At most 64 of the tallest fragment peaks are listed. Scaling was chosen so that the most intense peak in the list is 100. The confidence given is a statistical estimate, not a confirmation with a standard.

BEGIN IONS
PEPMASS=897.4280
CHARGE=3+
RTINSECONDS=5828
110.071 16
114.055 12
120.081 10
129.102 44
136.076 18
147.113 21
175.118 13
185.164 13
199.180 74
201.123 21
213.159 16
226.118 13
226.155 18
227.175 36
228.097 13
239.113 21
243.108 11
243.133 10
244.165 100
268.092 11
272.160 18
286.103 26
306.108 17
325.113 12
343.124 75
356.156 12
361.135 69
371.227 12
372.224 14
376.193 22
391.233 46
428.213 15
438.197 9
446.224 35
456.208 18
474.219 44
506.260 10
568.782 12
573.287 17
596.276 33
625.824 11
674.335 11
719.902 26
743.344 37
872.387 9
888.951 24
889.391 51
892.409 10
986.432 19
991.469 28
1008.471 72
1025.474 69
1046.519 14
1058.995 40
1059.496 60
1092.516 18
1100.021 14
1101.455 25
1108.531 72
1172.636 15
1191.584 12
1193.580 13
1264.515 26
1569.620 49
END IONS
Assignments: {"y1": 147.11, "y2": 244.17, "y3": 391.23, "y4": 506.26, "y9": 1025.47, "y18^2+": 1008.47, "y19^2+": 1059.00, "y20^2+": 1108.53, "y22^2+": 1193.58, "b4": 361.14, "b5": 474.22, "b6": 573.29, "b7": 674.34, "b21^2+": 1092.52, "y1-H2O": 129.10, "y2-H2O": 226.16, "y20-NH3^2+": 1100.02, "b3-H2O": 286.10, "b4-H2O": 343.12, "b5-H2O": 456.21, "a5": 446.22, "internal IV-CO": 185.16, "internal VT": 201.12, "internal IV": 213.16, "internal PAG": 226.12, "internal TGI": 272.16, "internal TGIV": 371.23, "immonium H": 110.07, "immonium F": 120.08, "immonium Y": 136.08, "y19^2+ iso1": 1059.50}
Leading candidate: DSTGIVTPSGTFHQHVPAGYMDFPK as its M+1 isotope
Estimated confidence: 90%
Modifications: none; Formula: C121H177N31O37S; Calculated monoisotopic mass: 2688.2642 Da

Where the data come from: Sampled organism(s): Homo sapiens. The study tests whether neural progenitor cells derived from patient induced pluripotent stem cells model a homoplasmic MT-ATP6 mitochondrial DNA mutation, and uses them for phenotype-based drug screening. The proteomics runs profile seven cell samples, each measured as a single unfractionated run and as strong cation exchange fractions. Conditions of this sample: method: strong cation exchange fractionation; extract: strong cation exchange peptide fraction; fraction: SCX fraction X. The digesting enzyme was trypsin. Which fragmentation method? HCD.